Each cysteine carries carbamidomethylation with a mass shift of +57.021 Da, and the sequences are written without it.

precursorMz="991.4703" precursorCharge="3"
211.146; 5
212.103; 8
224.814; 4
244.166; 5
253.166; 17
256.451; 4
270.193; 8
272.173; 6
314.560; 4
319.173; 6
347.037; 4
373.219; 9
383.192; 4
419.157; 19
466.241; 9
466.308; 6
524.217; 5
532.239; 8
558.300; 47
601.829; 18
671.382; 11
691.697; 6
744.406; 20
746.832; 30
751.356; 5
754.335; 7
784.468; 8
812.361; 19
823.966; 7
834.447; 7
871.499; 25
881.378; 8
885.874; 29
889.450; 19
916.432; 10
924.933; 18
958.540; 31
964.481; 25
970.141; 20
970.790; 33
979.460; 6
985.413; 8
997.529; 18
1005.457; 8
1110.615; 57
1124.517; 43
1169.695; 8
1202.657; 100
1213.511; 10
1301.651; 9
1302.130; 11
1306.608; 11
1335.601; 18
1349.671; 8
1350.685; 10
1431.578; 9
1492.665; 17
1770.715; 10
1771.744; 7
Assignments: 212.103: PN internal, 253.166: b(2)-NH3, 270.193: b(2), 272.173: y(2), 373.219: y(3), 466.308: b(4), 532.239: PVYDG internal, 558.300: y(5), 601.829: y(11)++, 671.382: y(6), 744.406: b(6), 784.468: y(7), 812.361: b(13)++, 871.499: y(8), 885.874: b(14)++, 916.432: y(16)-NH3++, 924.933: y(16)++, 958.540: y(9), 964.481: b(8), 1124.517: b(9), 1202.657: y(11), 1335.601: b(11), 1349.671: y(12), 1350.685: y(12) iso1, 1770.715: b(14)
Leading candidate: IRPVYDGYCPNCQM[+15.9949]PFSSLIGQTPR
Confidence in the match: very strong, 99%
Calculated monoisotopic mass: 2971.3779 Da
Precursor error: +3.8 ppm
Intensity explained: 57%
Bonds covered: 15 of 24
Species: Homo sapiens
Order not fixed by the main ion series: I1-R2, P3-V4, Y5-D6, G7-Y8, P10-N11, C12-Q13, P15-F16, G21-Q22, P24-R25

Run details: Material from Homo sapiens was analysed. Recorded for this sample: strain: U2OS; treatment: untreated; time: 0 h; extract: His10-SUMO-2 conjugate purification (denaturing). The protein sample was treated with trypsin for digestion. Tandem mass spectra were obtained by HCD.